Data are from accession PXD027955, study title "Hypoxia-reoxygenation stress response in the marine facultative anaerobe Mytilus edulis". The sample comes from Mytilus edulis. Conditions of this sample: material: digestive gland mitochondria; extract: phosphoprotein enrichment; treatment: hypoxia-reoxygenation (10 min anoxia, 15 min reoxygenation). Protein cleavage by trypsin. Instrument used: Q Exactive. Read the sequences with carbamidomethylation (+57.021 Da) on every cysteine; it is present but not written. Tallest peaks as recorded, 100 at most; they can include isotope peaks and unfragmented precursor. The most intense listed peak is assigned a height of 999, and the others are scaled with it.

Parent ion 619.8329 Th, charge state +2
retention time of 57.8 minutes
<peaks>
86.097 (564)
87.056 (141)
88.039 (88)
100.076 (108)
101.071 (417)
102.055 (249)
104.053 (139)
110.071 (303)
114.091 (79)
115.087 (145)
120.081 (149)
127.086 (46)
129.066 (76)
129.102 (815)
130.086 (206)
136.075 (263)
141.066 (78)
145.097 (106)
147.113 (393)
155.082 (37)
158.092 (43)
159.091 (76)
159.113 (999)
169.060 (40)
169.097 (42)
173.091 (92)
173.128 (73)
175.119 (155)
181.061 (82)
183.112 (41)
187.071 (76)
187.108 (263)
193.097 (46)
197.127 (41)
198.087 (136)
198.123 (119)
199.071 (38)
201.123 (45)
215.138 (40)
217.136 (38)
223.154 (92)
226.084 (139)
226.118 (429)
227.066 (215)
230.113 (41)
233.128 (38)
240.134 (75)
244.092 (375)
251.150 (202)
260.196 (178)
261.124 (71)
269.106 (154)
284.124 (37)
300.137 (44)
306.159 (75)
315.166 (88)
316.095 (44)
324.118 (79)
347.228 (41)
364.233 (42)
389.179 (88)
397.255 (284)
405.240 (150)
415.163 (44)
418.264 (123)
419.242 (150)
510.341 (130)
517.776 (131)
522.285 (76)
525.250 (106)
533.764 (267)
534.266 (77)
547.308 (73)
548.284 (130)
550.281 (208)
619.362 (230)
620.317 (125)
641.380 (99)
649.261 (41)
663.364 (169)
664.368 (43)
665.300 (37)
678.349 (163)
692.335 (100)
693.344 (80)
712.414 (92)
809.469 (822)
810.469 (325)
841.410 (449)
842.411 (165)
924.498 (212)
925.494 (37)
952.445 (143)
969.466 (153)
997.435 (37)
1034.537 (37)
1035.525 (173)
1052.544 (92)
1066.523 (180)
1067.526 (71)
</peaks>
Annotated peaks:
m/z 147.113: y1+ +K
m/z 260.196: y2+ +L
m/z 397.255: y3+ +H
m/z 510.341: y4+ +L
m/z 641.380: y5+ +M
m/z 712.414: y6+ +A
m/z 809.469: y7+ +P
m/z 405.240: y7++
m/z 924.498: y8+ +D
m/z 1052.544: y9+ +Q
m/z 187.108: b2+ +SV
m/z 315.166: b3+ +Q
m/z 129.102: y1-H2O+
m/z 130.086: y1-NH3+
m/z 1034.537: y9-H2O+
m/z 1035.525: y9-NH3+
m/z 517.776: y9-H2O++
m/z 169.097: b2-H2O+
m/z 159.113: a2+
m/z 284.124: internal DPA
m/z 300.137: internal PAM
m/z 364.233: internal LHL
m/z 415.163: internal DPAM
m/z 550.281: internal PAMLH
m/z 663.364: internal PAMLHL
m/z 86.097: imm(L/I)
m/z 88.039: imm(D)
m/z 101.071: imm(Q)
m/z 104.053: imm(M)
m/z 110.071: imm(H)
m/z 664.368: internal PAMLHL M+1
m/z 810.469: y7+ M+1
m/z 925.494: y8+ M+1
Shortlist:
#1 SVQDPAMLHLK [firm, 99%]
PTMs: none
Molecular formula: C54H91N15O16S
Calculated monoisotopic mass: 1237.6489 Da
Mass error: +1.9 ppm
Share of listed intensity explained: 50%
Backbone bonds with an ion: 9 of 10
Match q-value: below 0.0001
Taxon: Mytilus edulis
Observed mass: 1237.651 Da
Order taken from the database: S1-V2